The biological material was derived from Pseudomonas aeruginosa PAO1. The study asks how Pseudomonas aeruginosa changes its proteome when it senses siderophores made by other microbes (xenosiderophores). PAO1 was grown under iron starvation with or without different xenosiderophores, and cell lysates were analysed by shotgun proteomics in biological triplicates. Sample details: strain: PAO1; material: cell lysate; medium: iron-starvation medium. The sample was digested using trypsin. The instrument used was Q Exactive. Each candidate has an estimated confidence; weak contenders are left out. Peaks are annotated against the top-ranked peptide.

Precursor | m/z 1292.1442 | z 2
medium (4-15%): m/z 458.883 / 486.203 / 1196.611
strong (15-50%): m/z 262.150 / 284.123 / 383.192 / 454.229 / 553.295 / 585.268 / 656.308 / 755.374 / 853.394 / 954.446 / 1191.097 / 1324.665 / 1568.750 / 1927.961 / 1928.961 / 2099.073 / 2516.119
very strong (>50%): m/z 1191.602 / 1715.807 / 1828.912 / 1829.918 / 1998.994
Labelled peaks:
m/z 262.150: y2
m/z 853.394: y7
m/z 954.446: y8
m/z 1324.665: y11
m/z 1568.750: y13
m/z 1715.807: y14
m/z 1828.912: y15
m/z 1927.961: y16
m/z 1998.994: y17
m/z 1191.097: y21++
m/z 486.203: b5
m/z 585.268: b6
m/z 656.308: b7
m/z 755.374: b8
m/z 284.123: int. APD
m/z 383.192: int. PDAV
m/z 454.229: int. PDAVA
m/z 553.295: int. PDAVAV
m/z 1829.918: y15 isotope
m/z 1928.961: y16 isotope
Leading candidate: MAPDAVAVIFDEEKLTYAELDSR
Probability: 0.90
Mods: none
Elemental formula: C114H179N27O39S
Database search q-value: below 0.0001
Source protein: Probable non-ribosomal peptide synthetase (PA2402, Q9I179)
Location: 4549-4571
Taxon: Pseudomonas aeruginosa
Neutral mass: 2582.274 Da